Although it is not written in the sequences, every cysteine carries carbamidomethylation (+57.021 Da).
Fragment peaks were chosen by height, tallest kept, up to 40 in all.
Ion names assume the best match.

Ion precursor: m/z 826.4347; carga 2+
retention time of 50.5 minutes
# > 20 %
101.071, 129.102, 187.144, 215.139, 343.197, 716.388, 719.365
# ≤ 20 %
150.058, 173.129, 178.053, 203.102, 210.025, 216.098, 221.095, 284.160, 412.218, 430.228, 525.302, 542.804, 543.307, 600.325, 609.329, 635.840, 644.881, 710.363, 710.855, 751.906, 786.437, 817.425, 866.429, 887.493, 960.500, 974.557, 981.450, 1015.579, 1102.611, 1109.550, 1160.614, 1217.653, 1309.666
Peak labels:
101.071  Imm-Q
150.058  y1
187.144  a2
203.102  internal-TT
215.139  b2
216.098  internal-QS
221.095  y2
343.197  b3
412.218  b4-H2O
430.228  b4
525.302  b5-H2O
710.363  y13-H2O++
710.855  y13-NH3++
716.388  b13++
719.365  y13++
751.906  b14++
786.437  b7
817.425  precursor-H2O++
866.429  y8
981.450  y9
1015.579  b9
1109.550  y10
1309.666  y12
Best hit: TIQSLKDTKTTVDAM
Confidence: 0.99
Modified residues: none | Calculated monoisotopic mass: 1650.8498 Da | Explained intensity: 74% | Cleavages seen: 9 of 14 | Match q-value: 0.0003 | Protein match: Charged multivesicular body protein 5 (CHMP5, Q9NZZ3) | Protein positions: 95-109 | Organism: Homo sapiens | Neutral mass: 1650.855 Da | Termini: one end was not made by the enzyme | Order not fixed by the main ion series: T1-I2, T8-K9, T10-D13

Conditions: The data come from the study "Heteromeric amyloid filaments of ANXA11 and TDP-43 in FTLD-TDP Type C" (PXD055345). The biological source of the sample is Homo sapiens. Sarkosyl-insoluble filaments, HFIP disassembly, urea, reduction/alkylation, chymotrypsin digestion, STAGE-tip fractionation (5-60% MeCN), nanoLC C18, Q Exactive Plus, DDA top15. Conditions of this sample: material: prefrontal cortex, sarkosyl-insoluble filament extract; clinical group: FTLD-TDP type C; extract: sarkosyl-insoluble, chymotrypsin digest; fraction: 3. Digest: chymotrypsin. Fragment spectra were generated by HCD and measured on Q Exactive Plus.